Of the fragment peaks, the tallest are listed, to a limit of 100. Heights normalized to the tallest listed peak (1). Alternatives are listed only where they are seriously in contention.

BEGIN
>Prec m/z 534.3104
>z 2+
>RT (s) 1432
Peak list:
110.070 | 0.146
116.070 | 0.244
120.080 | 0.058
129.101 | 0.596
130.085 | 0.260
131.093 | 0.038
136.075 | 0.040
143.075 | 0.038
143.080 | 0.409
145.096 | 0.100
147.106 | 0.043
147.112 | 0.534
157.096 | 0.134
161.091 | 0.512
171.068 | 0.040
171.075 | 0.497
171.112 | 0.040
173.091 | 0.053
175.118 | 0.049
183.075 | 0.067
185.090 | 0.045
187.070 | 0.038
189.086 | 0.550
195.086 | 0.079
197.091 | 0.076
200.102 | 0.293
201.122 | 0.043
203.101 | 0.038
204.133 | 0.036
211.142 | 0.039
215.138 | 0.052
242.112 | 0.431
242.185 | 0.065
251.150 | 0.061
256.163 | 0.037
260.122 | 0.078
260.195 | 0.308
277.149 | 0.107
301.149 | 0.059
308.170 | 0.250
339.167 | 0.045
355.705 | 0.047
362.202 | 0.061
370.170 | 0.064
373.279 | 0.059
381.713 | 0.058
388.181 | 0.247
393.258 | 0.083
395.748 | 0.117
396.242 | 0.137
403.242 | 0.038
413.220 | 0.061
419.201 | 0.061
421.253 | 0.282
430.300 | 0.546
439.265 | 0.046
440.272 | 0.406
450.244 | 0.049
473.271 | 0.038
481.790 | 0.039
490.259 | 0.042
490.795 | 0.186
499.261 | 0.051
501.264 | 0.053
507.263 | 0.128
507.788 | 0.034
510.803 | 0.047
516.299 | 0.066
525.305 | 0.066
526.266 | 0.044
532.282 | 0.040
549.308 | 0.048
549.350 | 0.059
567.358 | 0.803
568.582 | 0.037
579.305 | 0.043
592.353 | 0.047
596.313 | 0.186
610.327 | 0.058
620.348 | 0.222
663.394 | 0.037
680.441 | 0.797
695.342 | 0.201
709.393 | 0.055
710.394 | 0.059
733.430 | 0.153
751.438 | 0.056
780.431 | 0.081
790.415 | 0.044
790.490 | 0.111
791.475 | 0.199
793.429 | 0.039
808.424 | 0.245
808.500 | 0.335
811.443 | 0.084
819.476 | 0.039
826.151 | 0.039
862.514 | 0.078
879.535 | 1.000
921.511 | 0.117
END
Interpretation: STAQIHGILK
ID confidence: 99%
Also possible: n/a
Mods: none; Monoisotopic mass: 1066.6135 Da; Cleavages seen: 9 of 9; Taxon: Flavobacterium johnsoniae; Measured neutral mass: 1066.606 Da; Stretches of unproven order: none
Fragment matches: imm H (110.070), y1-H2O+ (129.101), y1-NH3+ (130.085), TA-CO internal (145.096), y1+ (147.112), a2+ (161.091), b2-H2O+ (171.075), GI internal (171.112), TA internal (173.091), b2+ (189.086), HG internal (195.086), AQ internal (200.102), b3-H2O+ (242.112), y2-H2O+ (242.185), IH internal (251.150), b3+ (260.122), y2+ (260.195), TAQ internal (301.149), IHG internal (308.170), b7-H2O++ (339.167), b4-H2O+ (370.170), y3+ (373.279), b4+ (388.181), y7-NH3++ (396.242), IHGI internal (421.253), y4+ (430.300), y8++ (440.272), AQIH internal (450.244), a5+ (473.271), y9-H2O++ (481.790), y9++ (490.795), b5+ (501.264), parent-H2O++ (525.305), y5+ (567.358), y6+ (680.441), b7+ (695.342), a8+ (780.431), b8-H2O+ (790.415), y7-NH3+ (791.475), b8+ (808.424), y7+ (808.500), y8-NH3+ (862.514), y8+ (879.535), b9+ (921.511)
Probably co-isolated: GVVTLPHGTGK (2+, m/z 533.30): b2+ (157.096), y2+ (204.133), b3+ (256.163), y4+ (362.202), y5+ (499.261), y6+ (596.313), y7+ (709.393)

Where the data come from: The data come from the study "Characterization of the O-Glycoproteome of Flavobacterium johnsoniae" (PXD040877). Taxon: Flavobacterium johnsoniae UW101. Recorded for this sample: strain: UW101; material: soluble fraction; extract: SDS-PAGE gel bands, trypsin digest. Digestion of the proteins employed trypsin. Data were collected on Orbitrap Fusion Lumos.